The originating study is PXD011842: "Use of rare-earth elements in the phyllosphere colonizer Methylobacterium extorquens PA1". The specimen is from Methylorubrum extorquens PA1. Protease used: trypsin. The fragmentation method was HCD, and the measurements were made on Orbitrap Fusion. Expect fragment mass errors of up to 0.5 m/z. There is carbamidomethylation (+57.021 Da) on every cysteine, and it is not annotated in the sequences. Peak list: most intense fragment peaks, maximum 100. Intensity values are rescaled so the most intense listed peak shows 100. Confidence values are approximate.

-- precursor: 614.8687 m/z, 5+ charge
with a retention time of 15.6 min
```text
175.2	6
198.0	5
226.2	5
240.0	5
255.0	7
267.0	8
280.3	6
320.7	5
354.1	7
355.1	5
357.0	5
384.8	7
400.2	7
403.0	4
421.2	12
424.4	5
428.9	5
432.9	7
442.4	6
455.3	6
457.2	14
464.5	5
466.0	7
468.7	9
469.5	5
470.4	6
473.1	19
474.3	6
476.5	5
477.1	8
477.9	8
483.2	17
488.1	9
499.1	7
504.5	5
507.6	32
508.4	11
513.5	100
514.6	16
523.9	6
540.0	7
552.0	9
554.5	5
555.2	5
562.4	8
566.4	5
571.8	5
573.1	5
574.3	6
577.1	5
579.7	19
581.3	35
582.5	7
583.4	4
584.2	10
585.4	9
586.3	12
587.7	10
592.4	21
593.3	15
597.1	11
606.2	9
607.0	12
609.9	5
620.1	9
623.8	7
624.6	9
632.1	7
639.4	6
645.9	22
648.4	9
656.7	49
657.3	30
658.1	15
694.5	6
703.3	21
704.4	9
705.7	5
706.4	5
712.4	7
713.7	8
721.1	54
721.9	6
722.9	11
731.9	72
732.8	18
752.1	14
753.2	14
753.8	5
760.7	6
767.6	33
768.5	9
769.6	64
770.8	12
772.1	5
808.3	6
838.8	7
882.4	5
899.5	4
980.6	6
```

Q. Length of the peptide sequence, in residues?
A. Number of residues: 27.

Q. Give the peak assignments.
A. 175.2 = y1 +R, 400.2 = y3 +QP, 457.2 = y4 +G, 899.5 = y8, 592.4 = y10^2+ +QR, 657.3 = y11^2+ +E, 721.1 = y12^2+ +Q, 769.6 = y13^2+ +P, 513.5 = y13^3+, 354.1 = b3 +SEH, 483.2 = b4 +E, 581.3 = b10^2+, 645.9 = b11^2+ +E, 703.3 = b12^2+ +D, 731.9 = b13^2+ +G, 722.9 = b13-H2O^2+, 488.1 = b8^2+ or b13^3+, 767.6 = b14^2+ or b20^3+

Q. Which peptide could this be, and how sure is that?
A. SEHEPEHEADEDGAPQEQRQDAQGQPR
P(correct): 0.99
Could also be: none

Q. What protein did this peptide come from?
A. GTPase Era (era, A0A1P8QUH7), residues 2 to 28.